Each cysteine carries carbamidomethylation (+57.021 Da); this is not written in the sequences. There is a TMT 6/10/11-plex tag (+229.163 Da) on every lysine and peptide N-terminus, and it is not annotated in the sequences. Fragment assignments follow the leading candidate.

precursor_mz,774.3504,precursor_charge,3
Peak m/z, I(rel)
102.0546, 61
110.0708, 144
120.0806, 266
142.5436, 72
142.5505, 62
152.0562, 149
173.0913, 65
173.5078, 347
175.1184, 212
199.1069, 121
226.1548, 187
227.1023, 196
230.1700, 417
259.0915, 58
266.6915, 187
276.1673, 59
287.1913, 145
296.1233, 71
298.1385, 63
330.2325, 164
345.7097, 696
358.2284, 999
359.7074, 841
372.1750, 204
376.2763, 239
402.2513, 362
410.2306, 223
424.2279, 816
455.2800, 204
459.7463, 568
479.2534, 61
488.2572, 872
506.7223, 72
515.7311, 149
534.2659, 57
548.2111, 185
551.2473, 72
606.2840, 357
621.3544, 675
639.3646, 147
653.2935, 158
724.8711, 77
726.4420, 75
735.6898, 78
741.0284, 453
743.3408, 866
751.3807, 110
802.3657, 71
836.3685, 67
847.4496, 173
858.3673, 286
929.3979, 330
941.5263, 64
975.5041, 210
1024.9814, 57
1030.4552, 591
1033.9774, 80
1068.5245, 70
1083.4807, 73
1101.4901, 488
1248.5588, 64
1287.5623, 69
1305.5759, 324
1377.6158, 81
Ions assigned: imm E 102.0546, imm H 110.0708, imm F 120.0806, internal AT 173.0913, y1 175.1184, internal PE-CO 199.1069, internal PE 227.1023, whole tag 230.1700, b1 287.1913, internal PEA 298.1385, a2 330.2325, b2 358.2284, y6++ 372.1750, b3 455.2800, y9-H2O++ 506.7223, y9++ 515.7311, y10++ 551.2473, y5 606.2840, b5-H3PO4 621.3544, y12++ 653.2935, y6 743.3408, y16-H3PO4++ 836.3685, b7-H3PO4 847.4496, y7 858.3673, y8 929.3979, b9-H3PO4 975.5041, b19-H3PO4++ 1024.9814, y9 1030.4552, y10-H2O 1083.4807, y10 1101.4901, y11 1248.5588, y12-H2O 1287.5623, y12 1305.5759
First choice: GAPPS[+79.9663]PEAGFATADHSSQER (prob. 99%)
Modifications: phosphorylation on S5 | Chemical formula: C92[13C]4H147N27[15N]O37P | Mass error: -1.3 ppm | Bond coverage: 12 of 19 | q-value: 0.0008 | Species: Homo sapiens | Residues the ladder does not order: P4-A8, S16-E19

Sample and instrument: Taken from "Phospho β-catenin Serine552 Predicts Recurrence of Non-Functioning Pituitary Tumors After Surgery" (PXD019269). Organism of origin: Homo sapiens. Experimental condition: material: pituitary tumour tissue; clinical group: non-functioning pituitary tumour; extract: TiO2 phosphopeptide enrichment; tmt channels: non-invasive/non-recurrent (126), invasive (127, 129), recurrent (130); fraction: bRPLC fraction 2. Proteins were subjected to digestion with trypsin. Instrument: LTQ Orbitrap; fragmentation: HCD.